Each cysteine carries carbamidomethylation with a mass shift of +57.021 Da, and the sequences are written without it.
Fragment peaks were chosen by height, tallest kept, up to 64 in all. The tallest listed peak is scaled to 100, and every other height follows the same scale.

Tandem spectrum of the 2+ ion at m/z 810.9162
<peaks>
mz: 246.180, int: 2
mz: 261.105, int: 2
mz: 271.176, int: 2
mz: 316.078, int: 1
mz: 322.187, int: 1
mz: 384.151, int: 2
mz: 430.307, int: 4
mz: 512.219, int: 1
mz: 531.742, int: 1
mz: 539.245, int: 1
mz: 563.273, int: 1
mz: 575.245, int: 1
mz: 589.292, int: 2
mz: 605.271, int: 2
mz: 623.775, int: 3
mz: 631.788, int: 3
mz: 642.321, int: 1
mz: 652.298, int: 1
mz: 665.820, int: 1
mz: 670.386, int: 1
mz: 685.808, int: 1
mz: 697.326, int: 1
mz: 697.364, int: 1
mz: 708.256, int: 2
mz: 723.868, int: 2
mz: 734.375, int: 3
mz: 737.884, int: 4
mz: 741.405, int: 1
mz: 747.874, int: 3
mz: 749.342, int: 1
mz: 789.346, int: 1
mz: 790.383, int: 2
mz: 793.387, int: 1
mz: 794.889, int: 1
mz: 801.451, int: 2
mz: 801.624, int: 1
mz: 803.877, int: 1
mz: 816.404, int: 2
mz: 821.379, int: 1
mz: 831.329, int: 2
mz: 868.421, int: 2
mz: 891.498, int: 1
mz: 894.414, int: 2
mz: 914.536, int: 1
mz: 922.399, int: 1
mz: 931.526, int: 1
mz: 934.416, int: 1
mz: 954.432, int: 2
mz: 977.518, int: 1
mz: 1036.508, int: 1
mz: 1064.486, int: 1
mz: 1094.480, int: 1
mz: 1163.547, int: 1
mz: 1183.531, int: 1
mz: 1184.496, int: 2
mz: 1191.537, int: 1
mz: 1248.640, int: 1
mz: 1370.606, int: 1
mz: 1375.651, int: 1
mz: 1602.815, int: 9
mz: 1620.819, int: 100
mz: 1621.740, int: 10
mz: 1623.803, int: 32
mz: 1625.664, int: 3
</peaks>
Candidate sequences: {"EREEYLNQEALVK": "very likely"}
Calculated mass: 1619.8155 Da | Precursor error: +1.4 ppm | Bond coverage: 7 of 12 | Order not fixed by the main ion series: E1-Y5, V12-K13
Interpreted peaks:
<peaks>
mz: 246.180, int: 2 y2
mz: 261.105, int: 2 ?
mz: 271.176, int: 2 ?
mz: 316.078, int: 1 ?
mz: 322.187, int: 1 ?
mz: 384.151, int: 2 ?
mz: 430.307, int: 4 y4
mz: 512.219, int: 1 ?
mz: 531.742, int: 1 b8^2+
mz: 539.245, int: 1 ?
mz: 563.273, int: 1 ?
mz: 575.245, int: 1 ?
mz: 589.292, int: 2 ?
mz: 605.271, int: 2 ?
mz: 623.775, int: 3 ?
mz: 631.788, int: 3 b10^2+
mz: 642.321, int: 1 ?
mz: 652.298, int: 1 ?
mz: 665.820, int: 1 ?
mz: 670.386, int: 1 y6-17
mz: 685.808, int: 1 ?
mz: 697.326, int: 1 ?
mz: 697.364, int: 1 ?
mz: 708.256, int: 2 ?
mz: 723.868, int: 2 ?
mz: 734.375, int: 3 ?
mz: 737.884, int: 4 y12-17^2+
mz: 741.405, int: 1 ?
mz: 747.874, int: 3 ?
mz: 749.342, int: 1 ?
mz: 789.346, int: 1 ?
mz: 790.383, int: 2 ?
mz: 793.387, int: 1 ?
mz: 794.889, int: 1 ?
mz: 801.451, int: 2 y7
mz: 801.624, int: 1 ?
mz: 803.877, int: 1 ?
mz: 816.404, int: 2 ?
mz: 821.379, int: 1 ?
mz: 831.329, int: 2 ?
mz: 868.421, int: 2 ?
mz: 891.498, int: 1 ?
mz: 894.414, int: 2 ?
mz: 914.536, int: 1 y8
mz: 922.399, int: 1 ?
mz: 931.526, int: 1 ?
mz: 934.416, int: 1 b7
mz: 954.432, int: 2 ?
mz: 977.518, int: 1 ?
mz: 1036.508, int: 1 ?
mz: 1064.486, int: 1 ?
mz: 1094.480, int: 1 ?
mz: 1163.547, int: 1 ?
mz: 1183.531, int: 1 ?
mz: 1184.496, int: 2 ?
mz: 1191.537, int: 1 b9
mz: 1248.640, int: 1 ?
mz: 1370.606, int: 1 ?
mz: 1375.651, int: 1 b11
mz: 1602.815, int: 9 ?
mz: 1620.819, int: 100 prec
mz: 1621.740, int: 10 ?
mz: 1623.803, int: 32 ?
mz: 1625.664, int: 3 ?
</peaks>

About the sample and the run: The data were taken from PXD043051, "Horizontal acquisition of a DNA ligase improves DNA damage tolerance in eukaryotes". The biological material was derived from Adineta vaga. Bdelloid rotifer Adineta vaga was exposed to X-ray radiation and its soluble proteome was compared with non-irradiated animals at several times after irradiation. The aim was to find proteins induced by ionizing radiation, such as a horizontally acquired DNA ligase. Sample details: material: whole animal soluble protein extract. Proteolytic enzyme: trypsin. Data acquired on timsTOF Pro.